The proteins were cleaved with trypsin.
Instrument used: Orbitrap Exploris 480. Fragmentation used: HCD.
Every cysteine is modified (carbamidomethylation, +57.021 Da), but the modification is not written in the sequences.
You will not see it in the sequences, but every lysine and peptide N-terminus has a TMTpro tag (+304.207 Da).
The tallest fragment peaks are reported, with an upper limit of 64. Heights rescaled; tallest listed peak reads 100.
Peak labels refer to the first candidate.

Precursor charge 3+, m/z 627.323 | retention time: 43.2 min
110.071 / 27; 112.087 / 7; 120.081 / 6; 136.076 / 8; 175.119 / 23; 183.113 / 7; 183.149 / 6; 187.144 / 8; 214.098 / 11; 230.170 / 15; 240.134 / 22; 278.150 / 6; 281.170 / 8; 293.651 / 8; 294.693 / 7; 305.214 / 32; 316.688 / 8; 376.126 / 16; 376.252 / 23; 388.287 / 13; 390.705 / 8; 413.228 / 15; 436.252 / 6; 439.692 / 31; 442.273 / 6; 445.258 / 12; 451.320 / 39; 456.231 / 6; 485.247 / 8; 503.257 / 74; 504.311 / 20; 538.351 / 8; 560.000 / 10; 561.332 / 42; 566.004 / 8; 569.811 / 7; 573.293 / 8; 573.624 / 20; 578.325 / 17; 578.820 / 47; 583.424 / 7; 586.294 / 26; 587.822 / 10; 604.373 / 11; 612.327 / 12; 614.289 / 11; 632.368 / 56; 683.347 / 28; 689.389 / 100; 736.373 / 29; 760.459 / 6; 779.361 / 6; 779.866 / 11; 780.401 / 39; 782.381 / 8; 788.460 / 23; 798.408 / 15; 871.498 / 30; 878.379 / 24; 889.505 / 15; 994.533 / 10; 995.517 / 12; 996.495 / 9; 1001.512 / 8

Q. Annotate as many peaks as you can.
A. 175.119 = y1 +R; 503.257 = y5; 878.379 = y8 +PPT[+79.9663]; 439.692 = y8^2; 376.252 = b1 +A; 504.311 = b2 +Q; 561.332 = b3 +G; 632.368 = b4 +A; 689.389 = b5 +G; 788.460 = b6 +V; 889.505 = b7 +T; 485.247 = y5-H2O; 586.294 = y6-H3PO4; 293.651 = y6-H3PO4^2; 683.347 = y7-H3PO4; 780.401 = y8-H3PO4; 390.705 = y8-H3PO4^2; 994.533 = y10-H3PO4; 871.498 = b7-H2O; 604.373 = a4; 760.459 = a6; 376.126 = internal PPT[+79.9663]; 112.087 = imm R-NH3; 305.214 = cleaved tag

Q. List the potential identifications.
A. AQGAGVTLPPT[+79.9663]PSGSR [probable]

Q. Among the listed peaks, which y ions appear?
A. y1, y5 and y8.

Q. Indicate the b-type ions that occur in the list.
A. b1, b2, b3, b4, b5, b6 and b7.

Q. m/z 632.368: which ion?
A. m/z 632.368 = b4; the first 4 residues (AQGA), charge 1+.